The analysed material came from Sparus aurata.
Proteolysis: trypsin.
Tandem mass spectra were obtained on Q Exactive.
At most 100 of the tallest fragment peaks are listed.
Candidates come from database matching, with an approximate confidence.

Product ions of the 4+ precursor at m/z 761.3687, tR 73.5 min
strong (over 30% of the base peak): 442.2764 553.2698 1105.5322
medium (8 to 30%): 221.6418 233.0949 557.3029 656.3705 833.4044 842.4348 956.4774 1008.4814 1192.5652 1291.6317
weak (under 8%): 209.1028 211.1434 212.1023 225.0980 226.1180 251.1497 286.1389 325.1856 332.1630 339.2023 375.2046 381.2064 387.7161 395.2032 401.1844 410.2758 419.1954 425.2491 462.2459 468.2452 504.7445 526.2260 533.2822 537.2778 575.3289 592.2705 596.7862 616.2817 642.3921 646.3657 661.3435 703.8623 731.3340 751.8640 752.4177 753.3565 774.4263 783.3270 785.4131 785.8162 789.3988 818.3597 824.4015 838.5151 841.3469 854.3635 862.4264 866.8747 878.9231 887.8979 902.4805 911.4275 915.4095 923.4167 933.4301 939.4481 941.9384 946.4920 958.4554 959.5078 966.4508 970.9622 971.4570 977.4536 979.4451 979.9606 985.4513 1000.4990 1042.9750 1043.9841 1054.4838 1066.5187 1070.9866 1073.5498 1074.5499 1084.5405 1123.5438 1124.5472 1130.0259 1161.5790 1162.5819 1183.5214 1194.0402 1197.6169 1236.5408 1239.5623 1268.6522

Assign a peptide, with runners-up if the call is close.
  LPNIHAQQGNSC(+57.02)TSEHALQNGEVDPAVR | near certain

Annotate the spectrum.
internal HA (209.10), b2 (211.14), internal PN (212.10), y4 2+ (221.64), internal IH (251.15), internal GEV (286.14), b3 (325.19), b7 2+ (387.72), y4-NH3 (425.25), y4 (442.28), internal PNIH (462.25), internal PNIHA (533.28), b10 2+ (537.28), y5 (557.30), b5 (575.33), b16 3+ (592.27), b6 (646.37), y6 (656.37), internal PNIHAQ (661.34), b7 (774.43), y7 (785.41), y8 (842.43), b16 2+ (887.90), b8 (902.48), b17 2+ (923.42), y17-NH3 2+ (933.43), y9-NH3 (939.45), y17 2+ (941.94), y9 (956.48), b9 (959.51), b18-H2O 2+ (970.96), b18-H2O 2+ isotope (971.46), b18 2+ (979.96), y18 2+ (985.45), b19 2+ (1043.98), y10-H2O (1066.52), y20 2+ (1070.99), b10 (1073.55), b10 isotope (1074.55), y10 (1084.54), b22 2+ (1194.04), y11 (1197.62), y12 (1268.65)

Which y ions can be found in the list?
y4, y5, y6, y7, y8, y9, y10, y11, y12, y17, y18 and y20.